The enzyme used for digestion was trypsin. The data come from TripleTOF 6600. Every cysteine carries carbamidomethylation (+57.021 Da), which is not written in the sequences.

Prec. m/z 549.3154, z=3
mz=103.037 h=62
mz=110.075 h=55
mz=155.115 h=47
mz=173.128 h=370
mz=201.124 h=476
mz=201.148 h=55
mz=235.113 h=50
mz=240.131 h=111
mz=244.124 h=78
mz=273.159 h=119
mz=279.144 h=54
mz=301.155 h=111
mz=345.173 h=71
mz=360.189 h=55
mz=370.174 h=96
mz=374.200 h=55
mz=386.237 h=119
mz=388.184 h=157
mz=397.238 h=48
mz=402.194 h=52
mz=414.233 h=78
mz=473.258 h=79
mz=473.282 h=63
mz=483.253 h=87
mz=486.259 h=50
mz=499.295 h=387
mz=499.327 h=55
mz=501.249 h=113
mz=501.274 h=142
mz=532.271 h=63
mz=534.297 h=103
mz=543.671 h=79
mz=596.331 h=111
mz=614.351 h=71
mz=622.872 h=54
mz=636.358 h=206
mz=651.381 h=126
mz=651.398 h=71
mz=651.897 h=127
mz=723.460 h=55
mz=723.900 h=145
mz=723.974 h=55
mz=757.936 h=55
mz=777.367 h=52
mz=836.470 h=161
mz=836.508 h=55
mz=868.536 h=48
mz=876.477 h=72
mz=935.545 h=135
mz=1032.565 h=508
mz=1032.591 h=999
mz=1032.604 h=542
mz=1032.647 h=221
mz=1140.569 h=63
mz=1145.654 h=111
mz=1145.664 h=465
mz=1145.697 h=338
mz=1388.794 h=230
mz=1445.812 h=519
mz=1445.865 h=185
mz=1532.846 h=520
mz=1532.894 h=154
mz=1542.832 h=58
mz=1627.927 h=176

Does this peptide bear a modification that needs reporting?
Negative.

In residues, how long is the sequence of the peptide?
17 residues long.

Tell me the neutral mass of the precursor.
In daltons, 1644.924, from (m/z − 1.00728) × 3.

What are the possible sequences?
LSGSGVIPVSLHPGAVR
Match probability: 0.99

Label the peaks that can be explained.
- a2, 173.128
- b2, 201.124
- b3-H2O, 240.131
- b4, 345.173
- a5, 374.200
- b5, 402.194
- b6-H2O, 483.253
- y5, 499.295
- b6, 501.274
- int(PVSLH), 534.297
- b7-H2O, 596.331
- b7, 614.351
- y12²⁺, 622.872
- y6, 636.358
- y13²⁺, 651.381
- y16-H2O²⁺, 757.936
- y8, 836.470
- y9, 935.545
- y10, 1032.591
- y11, 1145.664
- y14, 1388.794
- y15, 1445.812
- y16, 1532.846

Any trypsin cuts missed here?
Count: 0.

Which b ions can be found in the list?
b2, b4, b5, b6 and b7.

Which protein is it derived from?
Oxidoreductase, short chain dehydrogenase/reductase family protein (X801_05569, A0A1S8WW40), residues 231 to 247.